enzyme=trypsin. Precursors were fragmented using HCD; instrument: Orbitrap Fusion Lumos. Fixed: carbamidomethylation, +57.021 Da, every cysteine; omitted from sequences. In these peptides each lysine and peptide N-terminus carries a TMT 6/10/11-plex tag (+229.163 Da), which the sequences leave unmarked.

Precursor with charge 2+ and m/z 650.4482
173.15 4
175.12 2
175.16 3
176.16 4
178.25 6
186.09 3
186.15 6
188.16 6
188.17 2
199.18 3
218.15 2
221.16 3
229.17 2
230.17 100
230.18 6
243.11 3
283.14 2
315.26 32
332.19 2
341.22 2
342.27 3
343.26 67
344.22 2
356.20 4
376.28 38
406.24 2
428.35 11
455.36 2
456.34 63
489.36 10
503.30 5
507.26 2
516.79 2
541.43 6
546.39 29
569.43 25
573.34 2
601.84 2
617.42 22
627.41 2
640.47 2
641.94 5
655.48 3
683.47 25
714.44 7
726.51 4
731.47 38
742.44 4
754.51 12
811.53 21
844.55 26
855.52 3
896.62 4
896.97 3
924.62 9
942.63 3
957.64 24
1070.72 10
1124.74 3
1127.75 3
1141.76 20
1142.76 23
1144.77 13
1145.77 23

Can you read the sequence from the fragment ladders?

The precursor at m/z 650.4482, charge 2+, has a neutral mass of 1298.882 Da.

The y-ion series, read from the C-terminus, with a start of 19.018 (water plus a proton):
y1 376.28: +357.26 = K(+229.16)
y2 489.36: +113.08 = L/I
y3 546.39: +57.03 = G
y4 617.42: +71.03 = A
y5 731.47: +114.05 = N
y6 844.55: +113.08 = L/I
y7 957.64: +113.09 = L/I
The last y ion falls 342.25 short of MH+, which corresponds to L/I with the terminal +229.16

With a proton (1.007) as the starting point, the b ladder from the N-terminus reads:
b1 343.26: +342.25 = L/I with the terminal +229.16
b2 456.34: +113.08 = L/I
b3 569.43: +113.09 = L/I
b4 683.47: +114.04 = N
b5 754.51: +71.04 = A
b6 811.53: +57.02 = G
b7 924.62: +113.09 = L/I
(MH+ - H2O) less the final b ion: 357.26 = K(+229.16)

Match = LLINAGIK, mass (calc.) = 1298.869 Da. Caveat: nothing in these steps tells L from I.

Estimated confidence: 0.99
Peak annotations: y1 (376.28), y2 (489.36), y3 (546.39), y4 (617.42), y5 (731.47), y6 (844.55), y7 (957.64), b1 (343.26), b2 (456.34), b3 (569.43), b4 (683.47), b5 (754.51), b6 (811.53), b7 (924.62), y5-NH3 (714.44), a1 (315.26), a2 (428.35), a3 (541.43), a4 (655.48), a5 (726.51), a7 (896.62), parent-NH3++ (641.94), int(NA) (186.09), int(NAG) (243.11), int(LIN) (341.22), int(INAG) (356.20), whole tag (230.17)